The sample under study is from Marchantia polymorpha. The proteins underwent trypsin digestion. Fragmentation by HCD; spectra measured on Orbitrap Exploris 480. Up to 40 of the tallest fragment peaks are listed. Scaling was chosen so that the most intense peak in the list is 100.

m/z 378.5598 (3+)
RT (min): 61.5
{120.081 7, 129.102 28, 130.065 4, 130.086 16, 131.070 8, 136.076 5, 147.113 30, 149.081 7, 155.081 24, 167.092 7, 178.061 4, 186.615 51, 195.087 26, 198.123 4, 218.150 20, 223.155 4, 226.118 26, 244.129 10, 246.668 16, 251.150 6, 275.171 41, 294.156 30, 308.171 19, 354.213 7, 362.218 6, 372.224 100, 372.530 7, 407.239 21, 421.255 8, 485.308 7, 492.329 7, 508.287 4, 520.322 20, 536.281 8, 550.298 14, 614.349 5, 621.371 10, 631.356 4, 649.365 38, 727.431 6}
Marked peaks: a2 129.102; y1-NH3 130.086; y1 147.113; internal PG 155.081; internal GH-CO 167.092; y4^2 186.615; internal GH 195.087; y2 218.150; internal HL-CO 223.155; internal PGA 226.118; internal HL 251.150; y3 275.171; b3 294.156; internal GHL 308.171; y4-H2O 354.213; y4 372.224; b4 407.239; internal GHLL 421.255; y5 485.308; a5 492.329; b5 520.322; y6 614.349; a6 621.371; b6-H2O 631.356; b6 649.365; y7 727.431
Leading candidate: VGHLLELPGAK [99%]
Modifications: none; Formula: C52H88N14O14; Theoretical neutral mass: 1132.6604 Da; Error: -2.5 ppm; Explained intensity: 84%